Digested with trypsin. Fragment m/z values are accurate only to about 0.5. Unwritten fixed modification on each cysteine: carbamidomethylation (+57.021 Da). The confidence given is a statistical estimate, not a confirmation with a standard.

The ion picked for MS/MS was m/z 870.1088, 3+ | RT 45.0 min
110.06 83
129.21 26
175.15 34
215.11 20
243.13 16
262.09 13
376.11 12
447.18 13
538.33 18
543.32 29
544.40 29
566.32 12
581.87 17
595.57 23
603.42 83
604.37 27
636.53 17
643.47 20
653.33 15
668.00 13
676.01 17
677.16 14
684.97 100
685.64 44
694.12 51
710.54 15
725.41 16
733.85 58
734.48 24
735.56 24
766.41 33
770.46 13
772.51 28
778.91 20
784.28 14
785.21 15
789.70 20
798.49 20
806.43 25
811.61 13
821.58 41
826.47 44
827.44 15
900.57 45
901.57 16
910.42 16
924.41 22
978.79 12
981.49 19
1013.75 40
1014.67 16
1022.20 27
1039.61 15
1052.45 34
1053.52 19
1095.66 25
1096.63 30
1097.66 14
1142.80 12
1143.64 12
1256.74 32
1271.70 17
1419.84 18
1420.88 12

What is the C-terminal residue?
Arginine (R).

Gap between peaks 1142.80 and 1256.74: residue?
The interval measures 113.94 and matches asparagine (N), residue mass 114.04.

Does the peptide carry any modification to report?
No.

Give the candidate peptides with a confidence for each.
LEEGHSSAVAAHYNELQEVGLAKR
Match confidence: 0.99

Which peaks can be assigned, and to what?
  110.06 immonium H
  175.15 y1
  215.11 a2 or b4 2+
  243.13 b2
  538.33 a5
  544.40 y5
  566.32 b5
  595.57 b12 2+
  643.47 y6
  653.33 b6
  668.00 b13-H2O 2+
  710.54 y12 2+
  733.85 b14 2+
  772.51 y7
  778.91 y13 2+
  798.49 b15 2+
  900.57 y8
  901.57 y8 iso1
  910.42 b9
  978.79 y18 2+
  981.49 b10
  1013.75 y9
  1014.67 y9 iso1
  1022.20 y19 2+
  1052.45 b11
  1053.52 b11 iso1
  1142.80 y10
  1256.74 y11
  1419.84 y12
  1420.88 y12 iso1

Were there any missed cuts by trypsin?
It contains 1, located after K23.

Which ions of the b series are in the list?
b2, b5, b6, b9, b10, b11, b12, b14 and b15.

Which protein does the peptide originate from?
mRNA cap guanine-N(7) methyltransferase (Rnmt, Q9D0L8), residues 130 to 153.